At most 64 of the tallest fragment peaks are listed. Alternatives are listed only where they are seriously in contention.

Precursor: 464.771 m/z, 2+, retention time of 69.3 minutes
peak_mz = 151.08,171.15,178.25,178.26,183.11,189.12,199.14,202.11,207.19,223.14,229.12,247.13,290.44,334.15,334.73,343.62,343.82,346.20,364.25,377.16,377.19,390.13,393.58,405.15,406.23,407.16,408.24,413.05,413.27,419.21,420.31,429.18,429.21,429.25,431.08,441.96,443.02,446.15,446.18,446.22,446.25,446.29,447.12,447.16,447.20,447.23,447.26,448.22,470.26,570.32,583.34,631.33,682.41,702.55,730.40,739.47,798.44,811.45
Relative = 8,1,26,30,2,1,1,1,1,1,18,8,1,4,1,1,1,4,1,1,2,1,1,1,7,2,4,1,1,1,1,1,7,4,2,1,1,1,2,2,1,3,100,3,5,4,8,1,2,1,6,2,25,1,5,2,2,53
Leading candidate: VVVGDLVEV
Estimated confidence: confident, 99%
Elemental formula: C42H73N9O14; Explained intensity: 32%; Bonds covered: 6 of 8; Precursor neutral mass: 927.527 Da; Residues the ladder does not order: G4-D5
Annotation: y2 +EV 247.13 | y3 +V 346.20 | y6 +GDL 631.33 | y7 +V 730.40 | b2 +VV 199.14 | b5 +VGD 470.26 | b6 +L 583.34 | b7 +V 682.41 | b8 +E 811.45 | y2-H2O 229.12 | a2 171.15

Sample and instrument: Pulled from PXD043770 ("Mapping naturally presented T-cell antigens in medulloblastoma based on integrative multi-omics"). Taxonomy: Homo sapiens. Sample details: material: brain tumor tissue; clinical group: medulloblastoma; extract: HLA class I immunoprecipitation (W6/32). Protease treatment was omitted before the peptides were measured. Run on Orbitrap Fusion Lumos, fragmented with CID.